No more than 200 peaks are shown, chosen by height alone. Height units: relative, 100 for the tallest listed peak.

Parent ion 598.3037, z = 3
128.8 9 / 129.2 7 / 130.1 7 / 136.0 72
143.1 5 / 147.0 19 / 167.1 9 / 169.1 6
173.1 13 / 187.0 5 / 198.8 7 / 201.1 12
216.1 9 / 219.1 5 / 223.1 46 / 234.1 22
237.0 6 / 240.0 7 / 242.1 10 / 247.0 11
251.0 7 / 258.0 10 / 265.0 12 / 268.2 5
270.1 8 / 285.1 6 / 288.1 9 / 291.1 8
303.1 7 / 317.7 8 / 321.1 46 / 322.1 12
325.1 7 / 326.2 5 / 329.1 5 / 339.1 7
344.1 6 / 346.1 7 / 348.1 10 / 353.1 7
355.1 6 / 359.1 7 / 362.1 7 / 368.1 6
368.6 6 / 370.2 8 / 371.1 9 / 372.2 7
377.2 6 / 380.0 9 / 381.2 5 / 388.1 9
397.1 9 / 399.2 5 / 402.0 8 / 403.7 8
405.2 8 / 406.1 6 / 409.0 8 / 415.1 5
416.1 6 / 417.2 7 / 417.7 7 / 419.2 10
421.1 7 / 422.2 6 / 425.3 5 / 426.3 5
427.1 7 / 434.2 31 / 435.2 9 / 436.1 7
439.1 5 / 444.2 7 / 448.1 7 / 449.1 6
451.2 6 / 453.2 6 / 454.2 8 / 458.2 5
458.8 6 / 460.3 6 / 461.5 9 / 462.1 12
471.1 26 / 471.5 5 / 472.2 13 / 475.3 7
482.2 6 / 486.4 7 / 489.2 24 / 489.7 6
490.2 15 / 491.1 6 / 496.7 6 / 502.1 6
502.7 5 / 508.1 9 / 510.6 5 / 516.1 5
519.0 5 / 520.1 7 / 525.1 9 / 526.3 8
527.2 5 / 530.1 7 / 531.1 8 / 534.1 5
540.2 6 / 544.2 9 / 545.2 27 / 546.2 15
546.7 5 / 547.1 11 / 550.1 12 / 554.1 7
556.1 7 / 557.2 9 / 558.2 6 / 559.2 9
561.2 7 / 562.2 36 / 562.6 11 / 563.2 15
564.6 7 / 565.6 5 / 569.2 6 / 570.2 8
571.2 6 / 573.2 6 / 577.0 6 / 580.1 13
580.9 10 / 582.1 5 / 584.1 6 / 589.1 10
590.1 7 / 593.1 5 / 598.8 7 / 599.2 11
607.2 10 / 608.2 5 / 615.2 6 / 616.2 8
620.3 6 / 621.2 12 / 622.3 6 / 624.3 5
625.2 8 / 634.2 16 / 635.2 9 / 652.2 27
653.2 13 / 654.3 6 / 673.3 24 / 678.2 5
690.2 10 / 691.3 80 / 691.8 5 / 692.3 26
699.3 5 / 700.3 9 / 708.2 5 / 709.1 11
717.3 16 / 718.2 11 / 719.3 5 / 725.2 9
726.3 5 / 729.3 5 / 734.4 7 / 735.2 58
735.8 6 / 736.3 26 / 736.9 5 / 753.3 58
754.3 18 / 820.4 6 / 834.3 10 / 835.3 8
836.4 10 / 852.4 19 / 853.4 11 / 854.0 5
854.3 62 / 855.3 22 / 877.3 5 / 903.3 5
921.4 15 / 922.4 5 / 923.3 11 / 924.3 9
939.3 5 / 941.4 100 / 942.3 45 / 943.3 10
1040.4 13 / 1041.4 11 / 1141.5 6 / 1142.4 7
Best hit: KSATTYTVSYEQLSSK (99%)
Mods: none
Theoretical neutral mass: 1791.8891 Da
Error: +0.1 ppm
Share of listed intensity explained: 43%
Backbone bonds with an ion: 12 of 15
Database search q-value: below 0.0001
Residues the ladder does not order: K1-T4
Peak annotations:
mz,ion
147.0,y1
234.1,y2
321.1,y3
434.2,y4
562.2,y5
691.3,y6
854.3,y7
941.4,y8
1040.4,y9
1141.5,y10
388.1,b4
489.2,b5
652.2,b6
753.3,b7
852.4,b8
939.3,b9
544.2,y5-18
545.2,y5-17
673.3,y6-18
836.4,y7-18
371.1,b4-17
634.2,b6-18
735.2,b7-18
834.3,b8-18
921.4,b9-18
216.1,b2 or y2-18
471.1,y8^2+ or b5-18
136.0,immonium Y
435.2,y4 13C
653.2,b6 13C
754.3,b7 13C
853.4,b8 13C
855.3,y7 13C
942.3,y8 13C
1041.4,y9 13C

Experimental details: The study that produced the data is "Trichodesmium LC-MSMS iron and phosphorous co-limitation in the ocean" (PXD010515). The sample was taken from Trichodesmium erythraeum IMS101. Proteolysis: trypsin. Measured on Orbitrap Fusion. Expect fragment mass errors of up to 0.5 m/z.